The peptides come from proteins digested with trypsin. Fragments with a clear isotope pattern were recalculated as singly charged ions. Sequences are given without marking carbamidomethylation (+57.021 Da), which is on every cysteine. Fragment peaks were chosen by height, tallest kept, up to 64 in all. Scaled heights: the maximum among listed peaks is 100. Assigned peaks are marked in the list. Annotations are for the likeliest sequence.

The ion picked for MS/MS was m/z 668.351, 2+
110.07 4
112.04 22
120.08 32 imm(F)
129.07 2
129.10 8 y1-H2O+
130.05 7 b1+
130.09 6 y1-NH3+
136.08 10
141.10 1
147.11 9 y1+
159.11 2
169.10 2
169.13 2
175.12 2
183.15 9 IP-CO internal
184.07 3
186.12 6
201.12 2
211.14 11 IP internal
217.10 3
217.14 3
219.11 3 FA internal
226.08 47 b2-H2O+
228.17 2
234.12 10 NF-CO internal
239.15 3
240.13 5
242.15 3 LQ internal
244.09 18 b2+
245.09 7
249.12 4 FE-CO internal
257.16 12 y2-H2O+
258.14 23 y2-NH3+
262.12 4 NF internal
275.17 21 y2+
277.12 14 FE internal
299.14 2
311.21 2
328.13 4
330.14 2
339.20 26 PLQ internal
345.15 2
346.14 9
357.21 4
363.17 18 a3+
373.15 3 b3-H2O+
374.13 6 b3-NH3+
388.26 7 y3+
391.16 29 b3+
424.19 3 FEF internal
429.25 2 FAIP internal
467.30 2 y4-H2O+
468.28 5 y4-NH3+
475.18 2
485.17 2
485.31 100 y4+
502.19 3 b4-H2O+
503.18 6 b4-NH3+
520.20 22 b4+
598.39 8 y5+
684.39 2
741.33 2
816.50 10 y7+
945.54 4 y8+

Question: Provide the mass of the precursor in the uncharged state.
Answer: By the relation M = (m/z − 1.00728) × 2, M is 1334.687 Da.

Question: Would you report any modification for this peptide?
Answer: Yes, namely acetylation on the N-terminus.

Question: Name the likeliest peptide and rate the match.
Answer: (ac)-SNFEFAIPLQK, confident

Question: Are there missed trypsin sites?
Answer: Count: 0.

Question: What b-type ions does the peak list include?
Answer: b1, b2, b3 and b4.

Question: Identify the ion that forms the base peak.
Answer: The ion observed at m/z 485.31 is y4+. It represents the last 4 residues (PLQK), charge 1+.